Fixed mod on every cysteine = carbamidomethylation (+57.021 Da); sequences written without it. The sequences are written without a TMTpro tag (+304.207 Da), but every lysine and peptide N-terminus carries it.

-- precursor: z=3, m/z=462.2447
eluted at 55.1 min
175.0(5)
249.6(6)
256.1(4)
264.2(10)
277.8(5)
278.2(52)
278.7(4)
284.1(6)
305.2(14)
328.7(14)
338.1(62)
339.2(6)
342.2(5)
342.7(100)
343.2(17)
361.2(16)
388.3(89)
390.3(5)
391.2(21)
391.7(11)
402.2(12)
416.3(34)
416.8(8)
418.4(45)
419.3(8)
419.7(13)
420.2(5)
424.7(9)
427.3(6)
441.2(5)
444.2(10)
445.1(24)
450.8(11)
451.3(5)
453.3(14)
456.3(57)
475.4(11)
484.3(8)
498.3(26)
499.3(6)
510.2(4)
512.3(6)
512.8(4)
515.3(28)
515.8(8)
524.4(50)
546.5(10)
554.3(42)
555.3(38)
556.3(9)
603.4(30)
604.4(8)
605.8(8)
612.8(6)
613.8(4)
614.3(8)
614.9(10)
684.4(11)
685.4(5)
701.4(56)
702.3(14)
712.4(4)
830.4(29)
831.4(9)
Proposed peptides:
- LHEFSEYR (99%)
Mods: only the fixed ones | Chemical formula: C57[13C]7H94N14[15N]2O18 | Calculated monoisotopic mass: 1383.7108 Da | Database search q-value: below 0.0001 | Species: Streptomyces formicae | Residues the ladder does not order: S5-E6
Fragment annotation: 175.0 [y_1]; 277.8 [y_4^2+]; 338.1 [y_2]; 342.7 [b_3^2+]; 390.3 [a_1]; 418.4 [b_1]; 419.3 [b_1 13C]; 450.8 [b_5-H2O^2+]; 456.3 [precursor-H2O^3+]; 475.4 [y_7-H2O^2+]; 484.3 [y_7^2+]; 515.3 [b_6-H2O^2+]; 524.4 [b_6^2+]; 554.3 [y_4]; 605.8 [b_7^2+]; 684.4 [b_3]; 685.4 [b_3 13C]; 701.4 [y_5]; 702.3 [y_5 13C]; 830.4 [y_6]

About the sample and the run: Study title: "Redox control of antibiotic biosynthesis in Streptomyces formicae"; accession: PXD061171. Species of origin: Streptomyces formicae. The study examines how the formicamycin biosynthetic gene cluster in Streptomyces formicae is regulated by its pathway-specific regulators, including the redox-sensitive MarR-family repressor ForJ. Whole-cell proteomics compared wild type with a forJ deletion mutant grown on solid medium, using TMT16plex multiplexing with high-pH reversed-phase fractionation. Sample details: material: whole-cell biomass; medium: SFM agar; time: 5 days growth. Digest: trypsin. Precursors were fragmented using CID; instrument: Orbitrap Eclipse. Low-resolution MS/MS; allow 0.5 m/z on fragment masses.